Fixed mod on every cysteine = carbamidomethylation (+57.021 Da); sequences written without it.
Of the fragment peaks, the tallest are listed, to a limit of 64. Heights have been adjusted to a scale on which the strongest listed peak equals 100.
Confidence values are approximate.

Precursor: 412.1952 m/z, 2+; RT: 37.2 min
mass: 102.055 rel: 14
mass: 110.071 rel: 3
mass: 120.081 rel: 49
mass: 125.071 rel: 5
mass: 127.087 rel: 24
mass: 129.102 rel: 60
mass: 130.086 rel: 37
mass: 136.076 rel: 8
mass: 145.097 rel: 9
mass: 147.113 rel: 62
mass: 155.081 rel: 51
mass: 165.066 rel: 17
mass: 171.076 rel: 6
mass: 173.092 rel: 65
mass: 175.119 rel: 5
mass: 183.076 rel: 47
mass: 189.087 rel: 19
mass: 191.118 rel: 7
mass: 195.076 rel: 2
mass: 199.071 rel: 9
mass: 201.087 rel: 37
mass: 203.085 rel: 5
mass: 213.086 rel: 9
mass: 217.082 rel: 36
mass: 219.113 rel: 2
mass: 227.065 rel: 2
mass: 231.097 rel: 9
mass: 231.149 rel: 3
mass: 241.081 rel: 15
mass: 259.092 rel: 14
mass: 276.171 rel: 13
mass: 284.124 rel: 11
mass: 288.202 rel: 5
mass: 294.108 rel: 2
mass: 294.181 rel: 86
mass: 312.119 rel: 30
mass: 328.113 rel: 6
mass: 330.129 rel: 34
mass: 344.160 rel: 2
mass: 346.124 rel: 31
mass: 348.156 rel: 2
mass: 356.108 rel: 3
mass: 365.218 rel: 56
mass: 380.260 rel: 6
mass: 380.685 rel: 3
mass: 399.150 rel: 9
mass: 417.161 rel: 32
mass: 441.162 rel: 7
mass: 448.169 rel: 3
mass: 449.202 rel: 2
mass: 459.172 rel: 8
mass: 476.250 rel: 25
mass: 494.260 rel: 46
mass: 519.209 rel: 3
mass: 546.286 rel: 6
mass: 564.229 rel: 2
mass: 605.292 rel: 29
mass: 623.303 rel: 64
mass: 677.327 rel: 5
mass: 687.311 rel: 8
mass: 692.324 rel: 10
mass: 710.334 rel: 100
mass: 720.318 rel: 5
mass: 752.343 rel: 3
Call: (ac)-ASEEAFK, probability 90%
Modified residues: acetylation on the N-terminus
Formula: C36H54N8O14
Theoretical neutral mass: 822.3759 Da
Error: -0.1 ppm
Intensity explained: 82%
Backbone bonds with an ion: 6 of 6
Residues whose order the peaks leave open: none
Interpreted peaks: E immonium at 102.06 | F immonium at 120.08 | y1-H2O+ at 129.10 | y1-NH3+ at 130.09 | y1+ at 147.11 | a2+ at 173.09 | b2-H2O+ at 183.08 | int SE-CO at 189.09 | int AF-CO at 191.12 | int SE-H2O at 199.07 | b2+ at 201.09 | int SE at 217.08 | int AF at 219.11 | int EE-CO at 231.10 | int EE-H2O at 241.08 | int EE at 259.09 | y2-H2O+ at 276.17 | y2+ at 294.18 | b3-H2O+ at 312.12 | int SEE-H2O at 328.11 | b3+ at 330.13 | int SEE at 346.12 | int EAF at 348.16 | y3+ at 365.22 | int SEEA at 417.16 | b4-H2O+ at 441.16 | b4+ at 459.17 | y4-H2O+ at 476.25 | y4+ at 494.26 | y5-H2O+ at 605.29 | y5+ at 623.30 | y6-H2O+ at 692.32 | y6+ at 710.33

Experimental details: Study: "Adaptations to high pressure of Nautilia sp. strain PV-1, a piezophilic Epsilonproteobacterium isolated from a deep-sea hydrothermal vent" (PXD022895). This one is from Nautilia sp. PV-1. Sample conditions: strain: PV-1; material: cells; genome: NZ_CP026530. The digest was prepared with trypsin. Data acquired on Q Exactive HF.